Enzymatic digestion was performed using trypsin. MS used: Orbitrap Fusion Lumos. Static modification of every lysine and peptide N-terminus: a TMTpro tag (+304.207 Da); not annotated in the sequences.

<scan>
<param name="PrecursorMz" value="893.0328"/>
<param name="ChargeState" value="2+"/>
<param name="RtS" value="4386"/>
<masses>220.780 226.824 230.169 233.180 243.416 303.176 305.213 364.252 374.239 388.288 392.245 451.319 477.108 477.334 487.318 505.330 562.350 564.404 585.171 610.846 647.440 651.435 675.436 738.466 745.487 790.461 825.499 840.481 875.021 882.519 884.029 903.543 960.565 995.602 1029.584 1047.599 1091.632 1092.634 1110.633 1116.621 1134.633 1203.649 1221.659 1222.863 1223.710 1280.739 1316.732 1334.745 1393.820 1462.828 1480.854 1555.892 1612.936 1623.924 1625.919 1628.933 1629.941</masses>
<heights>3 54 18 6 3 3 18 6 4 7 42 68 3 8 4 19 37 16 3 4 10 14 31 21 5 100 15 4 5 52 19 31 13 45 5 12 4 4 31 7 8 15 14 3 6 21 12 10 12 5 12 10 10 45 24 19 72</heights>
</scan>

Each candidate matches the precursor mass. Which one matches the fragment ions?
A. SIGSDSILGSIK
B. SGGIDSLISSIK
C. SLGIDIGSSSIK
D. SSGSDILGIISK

C. b and y ions matched in the spectrum: 12 for A, 10 for B, 22 for C and 6 for D.

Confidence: almost certain, 99%
Matched peaks: 451.319: y1 | 564.404: y2 | 651.435: y3 | 738.466: y4 | 825.499: y5 | 882.519: y6 | 995.602: y7 | 1110.633: y8 | 1223.710: y9 | 1280.739: y10 | 1393.820: y11 | 392.245: b1 | 505.330: b2 | 562.350: b3 | 675.436: b4 | 790.461: b5 | 903.543: b6 | 960.565: b7 | 1047.599: b8 | 1134.633: b9 | 1221.659: b10 | 1334.745: b11 | 487.318: b2-H2O | 1029.584: b8-H2O | 1116.621: b9-H2O | 1203.649: b10-H2O | 1316.732: b11-H2O | 364.252: a1 | 477.334: a2 | 647.440: a4 | 884.029: precursor-H2O²⁺ | 305.213: tag ion